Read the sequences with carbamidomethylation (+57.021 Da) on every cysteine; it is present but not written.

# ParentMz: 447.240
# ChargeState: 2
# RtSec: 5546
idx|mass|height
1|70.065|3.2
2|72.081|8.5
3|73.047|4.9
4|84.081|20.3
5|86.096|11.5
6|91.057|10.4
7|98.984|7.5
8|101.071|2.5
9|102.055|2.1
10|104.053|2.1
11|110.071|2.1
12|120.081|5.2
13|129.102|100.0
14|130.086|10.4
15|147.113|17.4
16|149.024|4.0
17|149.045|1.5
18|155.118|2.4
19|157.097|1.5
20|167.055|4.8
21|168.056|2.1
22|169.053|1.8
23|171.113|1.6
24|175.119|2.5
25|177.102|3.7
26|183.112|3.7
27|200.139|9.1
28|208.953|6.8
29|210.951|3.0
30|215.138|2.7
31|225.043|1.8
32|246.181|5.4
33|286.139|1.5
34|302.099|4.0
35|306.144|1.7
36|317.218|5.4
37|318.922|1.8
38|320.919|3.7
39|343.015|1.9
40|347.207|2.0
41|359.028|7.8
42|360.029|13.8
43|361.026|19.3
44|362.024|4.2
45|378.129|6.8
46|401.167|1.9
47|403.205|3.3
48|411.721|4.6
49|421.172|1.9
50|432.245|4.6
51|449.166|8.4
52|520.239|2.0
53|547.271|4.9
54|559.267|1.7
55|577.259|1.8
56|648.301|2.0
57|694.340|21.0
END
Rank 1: AKFDDAVK (0.99)
PTMs: none
Calculated monoisotopic mass: 892.4654 Da
Share of listed intensity explained: 63%
Backbone bonds with an ion: 7 of 7
Precursor neutral mass: 892.465 Da
Stretches of unproven order: none
Annotation: immonium V (72.081) | immonium K-17 (84.081) | immonium F (120.081) | y1-18 (129.102) | y1-17 (130.086) | y1 (147.113) | b2-17 (183.112) | b2 (200.139) | y2 (246.181) | int DAV (286.139) | int DDA (302.099) | y3 (317.218) | b3 (347.207) | int FDD (378.129) | int DDAV (401.167) | y7-17^2 (403.205) | y7^2 (411.721) | y4 (432.245) | int FDDA (449.166) | y5 (547.271) | b5 (577.259) | b6 (648.301) | y6 (694.340)

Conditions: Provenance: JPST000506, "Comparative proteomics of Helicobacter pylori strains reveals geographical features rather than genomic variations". Sample conditions: organism: Helicobacter pylori. The peptides result from digestion with trypsin.